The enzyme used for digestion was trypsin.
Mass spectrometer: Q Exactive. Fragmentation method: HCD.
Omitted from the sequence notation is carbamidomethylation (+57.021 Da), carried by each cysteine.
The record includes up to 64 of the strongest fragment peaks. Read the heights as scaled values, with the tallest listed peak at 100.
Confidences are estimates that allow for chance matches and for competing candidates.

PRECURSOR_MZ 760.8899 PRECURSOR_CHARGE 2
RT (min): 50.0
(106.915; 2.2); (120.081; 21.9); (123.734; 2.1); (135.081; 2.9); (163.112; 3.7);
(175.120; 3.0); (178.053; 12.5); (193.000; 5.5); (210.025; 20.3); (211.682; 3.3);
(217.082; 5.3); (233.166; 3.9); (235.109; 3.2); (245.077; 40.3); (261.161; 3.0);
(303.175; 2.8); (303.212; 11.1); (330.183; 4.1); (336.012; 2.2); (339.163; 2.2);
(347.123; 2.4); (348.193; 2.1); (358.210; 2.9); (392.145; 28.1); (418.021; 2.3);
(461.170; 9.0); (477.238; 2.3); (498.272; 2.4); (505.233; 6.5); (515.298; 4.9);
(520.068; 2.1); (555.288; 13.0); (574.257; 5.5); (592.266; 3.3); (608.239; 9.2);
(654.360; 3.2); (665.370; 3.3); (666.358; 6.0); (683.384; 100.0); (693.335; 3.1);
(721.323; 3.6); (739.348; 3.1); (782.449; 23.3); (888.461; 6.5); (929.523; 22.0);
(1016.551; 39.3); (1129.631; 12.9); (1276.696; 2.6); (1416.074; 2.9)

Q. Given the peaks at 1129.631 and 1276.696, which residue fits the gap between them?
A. Observed 147.065, residue mass 147.068, matched to phenylalanine (F).

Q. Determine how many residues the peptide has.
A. 13 residues in total.

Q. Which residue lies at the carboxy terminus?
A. Lysine, written K.

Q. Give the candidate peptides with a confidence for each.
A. DEFLSFVPAPDRK (99%)

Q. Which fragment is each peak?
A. 303.212 = y2, 515.298 = y4, 683.384 = y6, 782.449 = y7, 929.523 = y8, 1016.551 = y9, 1129.631 = y10, 1276.696 = y11, 245.077 = b2, 392.145 = b3, 505.233 = b4, 592.266 = b5, 498.272 = y4-NH3, 665.370 = y6-H2O, 666.358 = y6-NH3, 574.257 = b5-H2O, 721.323 = b6-H2O, 217.082 = a2, 477.238 = a4, 233.166 = int. FL-CO, 235.109 = int. SF, 261.161 = int. FL, 330.183 = int. FLS-H2O, 348.193 = int. FLS, 120.081 = Imm-F